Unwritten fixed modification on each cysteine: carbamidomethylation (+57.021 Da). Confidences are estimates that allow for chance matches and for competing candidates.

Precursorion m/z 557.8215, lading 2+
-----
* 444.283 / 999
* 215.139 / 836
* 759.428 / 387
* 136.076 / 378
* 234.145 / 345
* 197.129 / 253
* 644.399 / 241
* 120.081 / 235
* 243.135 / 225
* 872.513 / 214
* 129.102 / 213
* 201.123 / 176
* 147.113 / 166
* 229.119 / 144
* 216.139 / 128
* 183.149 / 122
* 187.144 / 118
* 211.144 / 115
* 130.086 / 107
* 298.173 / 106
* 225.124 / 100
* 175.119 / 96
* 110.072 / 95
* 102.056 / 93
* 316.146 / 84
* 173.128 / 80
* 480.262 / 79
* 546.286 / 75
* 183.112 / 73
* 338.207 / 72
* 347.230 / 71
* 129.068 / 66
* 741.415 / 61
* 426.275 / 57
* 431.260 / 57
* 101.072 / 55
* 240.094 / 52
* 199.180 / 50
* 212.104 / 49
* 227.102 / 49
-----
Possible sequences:
  ELLDSLPLSK - 0.99
Mods: none | Elemental formula: C50H87N11O17 | Calculated mass: 1113.6281 Da | Explained intensity: 71% | Neutral mass: 1113.628 Da | Residues whose order the peaks leave open: E1-L2, S5-L6
Fragment ions: 444.283 y4; 215.139 a2; 759.428 y7; 234.145 y2; 644.399 y6; 243.135 b2; 872.513 y8; 129.102 y1-H2O; 201.123 internal-SL; 147.113 y1; 229.119 internal-LD; 183.149 internal-LP-CO; 211.144 internal-LP; 130.086 y1-NH3; 225.124 b2-H2O; 102.056 a1; 173.128 internal-SL-CO; 183.112 internal-SL-H2O; 338.207 b3-H2O; 347.230 y3; 741.415 y7-H2O; 426.275 y4-H2O

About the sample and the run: The sample was sourced from Rattus norvegicus. The sample: material: primary hippocampal neurons, immunoprecipitate; time: 10 days in vitro. Proteins were proteolysed with trypsin. Mass spectrometer used: Q Exactive HF-X. Peaks come from MaxQuant's processed lists, in which most multiply charged fragments are given as 1+.